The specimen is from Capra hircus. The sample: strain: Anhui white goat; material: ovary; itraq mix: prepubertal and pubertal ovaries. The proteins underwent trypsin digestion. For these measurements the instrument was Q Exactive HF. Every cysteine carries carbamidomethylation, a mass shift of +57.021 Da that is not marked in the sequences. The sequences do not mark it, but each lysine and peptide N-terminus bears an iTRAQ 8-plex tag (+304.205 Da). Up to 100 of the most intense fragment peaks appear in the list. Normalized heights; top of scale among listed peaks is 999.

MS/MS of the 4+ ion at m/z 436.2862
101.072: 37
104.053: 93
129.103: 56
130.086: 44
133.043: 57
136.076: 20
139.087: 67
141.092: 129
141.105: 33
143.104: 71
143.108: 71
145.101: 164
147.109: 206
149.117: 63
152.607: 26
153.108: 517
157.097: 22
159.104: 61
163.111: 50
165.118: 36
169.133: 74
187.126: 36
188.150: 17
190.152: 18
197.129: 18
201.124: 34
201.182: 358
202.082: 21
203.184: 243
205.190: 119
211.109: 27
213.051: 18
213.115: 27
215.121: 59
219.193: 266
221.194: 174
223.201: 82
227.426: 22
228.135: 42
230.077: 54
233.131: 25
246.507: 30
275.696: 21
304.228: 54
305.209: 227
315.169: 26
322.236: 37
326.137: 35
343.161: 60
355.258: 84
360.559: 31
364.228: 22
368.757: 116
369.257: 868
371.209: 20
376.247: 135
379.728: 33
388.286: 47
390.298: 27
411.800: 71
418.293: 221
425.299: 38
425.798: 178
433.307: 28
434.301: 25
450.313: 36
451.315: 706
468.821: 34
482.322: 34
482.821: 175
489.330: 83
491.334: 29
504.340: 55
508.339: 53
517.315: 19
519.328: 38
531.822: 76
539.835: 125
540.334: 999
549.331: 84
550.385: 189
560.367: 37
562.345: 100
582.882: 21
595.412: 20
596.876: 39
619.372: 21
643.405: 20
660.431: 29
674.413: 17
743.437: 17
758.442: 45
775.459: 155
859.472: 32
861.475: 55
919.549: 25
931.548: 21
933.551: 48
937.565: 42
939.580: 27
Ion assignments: y1 = 451.315 | y2 = 550.385 | y2++ = 275.696 | b1++ = 369.257 | b2++ = 425.798 | b3++ = 482.821 | b4++ = 540.334 | b5++ = 596.876 | y1-H2O = 433.307 | b4-NH3++ = 531.822 | internal-LND = 343.161 | whole tag = 305.209
Sequences that fit:
* KLNDLVK: 65%
* KLNDIVK: 35%
Mass alone cannot separate the I and L versions.